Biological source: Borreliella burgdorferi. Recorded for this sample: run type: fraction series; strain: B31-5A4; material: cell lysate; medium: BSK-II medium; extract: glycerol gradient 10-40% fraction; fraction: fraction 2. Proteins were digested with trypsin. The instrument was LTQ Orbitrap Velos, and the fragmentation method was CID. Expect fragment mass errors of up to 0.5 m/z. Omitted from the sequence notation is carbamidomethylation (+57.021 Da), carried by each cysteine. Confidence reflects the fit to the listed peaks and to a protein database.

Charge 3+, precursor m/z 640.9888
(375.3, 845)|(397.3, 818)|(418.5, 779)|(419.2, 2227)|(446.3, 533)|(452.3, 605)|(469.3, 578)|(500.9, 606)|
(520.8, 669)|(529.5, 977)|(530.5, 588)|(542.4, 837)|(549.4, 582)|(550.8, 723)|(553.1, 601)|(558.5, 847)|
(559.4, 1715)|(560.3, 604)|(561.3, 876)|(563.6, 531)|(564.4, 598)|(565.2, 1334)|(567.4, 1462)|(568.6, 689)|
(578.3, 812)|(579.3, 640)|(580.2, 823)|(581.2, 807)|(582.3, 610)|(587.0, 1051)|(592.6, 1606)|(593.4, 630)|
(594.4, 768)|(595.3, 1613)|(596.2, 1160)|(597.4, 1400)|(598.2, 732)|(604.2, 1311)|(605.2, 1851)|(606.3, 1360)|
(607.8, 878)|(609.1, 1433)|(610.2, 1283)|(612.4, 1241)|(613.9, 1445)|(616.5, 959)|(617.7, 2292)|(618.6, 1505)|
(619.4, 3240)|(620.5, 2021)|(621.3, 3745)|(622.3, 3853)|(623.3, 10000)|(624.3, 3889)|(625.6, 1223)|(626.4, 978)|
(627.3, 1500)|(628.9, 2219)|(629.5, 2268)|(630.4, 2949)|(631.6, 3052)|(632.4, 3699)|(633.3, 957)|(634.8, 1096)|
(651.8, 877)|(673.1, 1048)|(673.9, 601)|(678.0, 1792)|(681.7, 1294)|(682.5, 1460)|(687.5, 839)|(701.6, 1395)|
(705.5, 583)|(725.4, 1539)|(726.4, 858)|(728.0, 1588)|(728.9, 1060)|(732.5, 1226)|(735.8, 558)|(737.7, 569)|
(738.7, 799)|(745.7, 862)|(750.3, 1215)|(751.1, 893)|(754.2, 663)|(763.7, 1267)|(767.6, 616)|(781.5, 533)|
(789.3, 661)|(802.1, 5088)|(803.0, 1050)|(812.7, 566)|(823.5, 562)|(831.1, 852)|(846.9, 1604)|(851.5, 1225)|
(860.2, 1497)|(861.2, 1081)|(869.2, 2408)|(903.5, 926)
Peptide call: AINFIQTTEGNLN[+0.9840]EVEK
Confidence: fairly high, 95%
Mods: deamidation on N13; Chemical formula: C83H133N21O31; Calculated mass: 1919.9476 Da; Share of listed intensity explained: 11%; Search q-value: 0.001; Observed mass: 1919.945 Da; Order not shown by the fragments: A1-I2, N3-F4, T8-E9, G10-N11, N13-E14, V15-K17
Matched peaks: 375.3 (y3), 619.4 (y5), 732.5 (y6), 903.5 (y8), 452.3 (y8²⁺), 567.4 (y10²⁺), 738.7 (y13²⁺), 869.2 (y15²⁺), 446.3 (b4), 559.4 (b5), 687.5 (b6), 560.3 (b5+i)